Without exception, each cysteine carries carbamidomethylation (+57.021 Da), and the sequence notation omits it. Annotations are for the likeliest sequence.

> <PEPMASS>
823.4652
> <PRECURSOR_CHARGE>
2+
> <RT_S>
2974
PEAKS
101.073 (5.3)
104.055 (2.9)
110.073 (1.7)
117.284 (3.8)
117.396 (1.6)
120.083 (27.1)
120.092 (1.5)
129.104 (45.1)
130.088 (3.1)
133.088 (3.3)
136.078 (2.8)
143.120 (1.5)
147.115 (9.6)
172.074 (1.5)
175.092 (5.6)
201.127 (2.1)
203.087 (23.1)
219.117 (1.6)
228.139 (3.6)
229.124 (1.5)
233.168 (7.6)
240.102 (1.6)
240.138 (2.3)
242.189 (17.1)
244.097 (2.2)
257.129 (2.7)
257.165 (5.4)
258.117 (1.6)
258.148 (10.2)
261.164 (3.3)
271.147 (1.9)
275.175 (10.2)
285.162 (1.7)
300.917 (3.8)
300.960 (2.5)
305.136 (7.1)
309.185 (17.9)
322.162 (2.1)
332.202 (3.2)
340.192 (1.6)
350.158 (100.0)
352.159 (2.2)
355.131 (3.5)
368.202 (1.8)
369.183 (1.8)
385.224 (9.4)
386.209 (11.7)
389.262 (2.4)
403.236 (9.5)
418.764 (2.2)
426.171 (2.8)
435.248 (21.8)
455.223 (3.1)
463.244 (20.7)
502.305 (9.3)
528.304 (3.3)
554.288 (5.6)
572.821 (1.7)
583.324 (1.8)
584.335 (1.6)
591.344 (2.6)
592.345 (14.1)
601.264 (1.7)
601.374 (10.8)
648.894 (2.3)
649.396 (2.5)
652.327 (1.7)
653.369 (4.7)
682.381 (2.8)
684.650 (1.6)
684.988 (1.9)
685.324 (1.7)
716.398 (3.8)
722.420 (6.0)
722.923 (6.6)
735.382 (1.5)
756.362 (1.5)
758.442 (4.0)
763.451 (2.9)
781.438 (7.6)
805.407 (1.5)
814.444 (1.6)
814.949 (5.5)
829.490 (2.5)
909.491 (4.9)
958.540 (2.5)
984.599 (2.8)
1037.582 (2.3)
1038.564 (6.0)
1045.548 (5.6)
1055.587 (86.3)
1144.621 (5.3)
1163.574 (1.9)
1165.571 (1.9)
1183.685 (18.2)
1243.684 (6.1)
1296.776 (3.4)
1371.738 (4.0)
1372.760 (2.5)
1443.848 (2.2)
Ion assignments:
350.16: b3
1055.59: y9
129.10: y1-H2O
120.08: imm(F)
203.09: b2
435.25: a4
463.24: b4
1183.69: y10
242.19: int. IK
592.35: y10^2
386.21: y3-NH3
601.37: y5
275.18: y2
258.15: y2-NH3
147.12: y1
403.24: y3
385.22: y3-H2O
502.31: y4
233.17: int. FI-CO
722.92: y12^2 13C
1243.68: b11
1038.56: y9-NH3
722.42: y12^2
175.09: a2
554.29: int. PELDV
1045.55: b9
814.95: precursor-NH3^2
257.17: y2-H2O
1144.62: b10
101.07: imm(Q)
716.40: y6
228.14: int. VQ
1296.78: y11
261.16: int. FI
332.20: int. AFI
130.09: y1-NH3
104.06: imm(M)
257.13: int. QQ
591.34: b5
829.49: y7
958.54: y8
649.40: y11^2 13C
389.26: int. FIK
1037.58: y9-H2O
648.89: y11^2
1443.85: y12
322.16: a3
340.19: int. PEL
219.12: int. AF
Shortlist: {"MAFIKPELDVVQQK": "99%"}
Explained intensity: 80% | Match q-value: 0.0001 | Taxon: Carnobacterium maltaromaticum | Observed mass: 1644.916 Da

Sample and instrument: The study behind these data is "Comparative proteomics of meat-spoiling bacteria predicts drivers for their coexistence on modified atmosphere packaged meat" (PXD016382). Sample details: material: bacterial cells; medium: meat simulation medium; time: exponential growth phase. Proteolysis was carried out with trypsin. The measurements used Q Exactive HF-X as the mass spectrometer and HCD for fragmentation.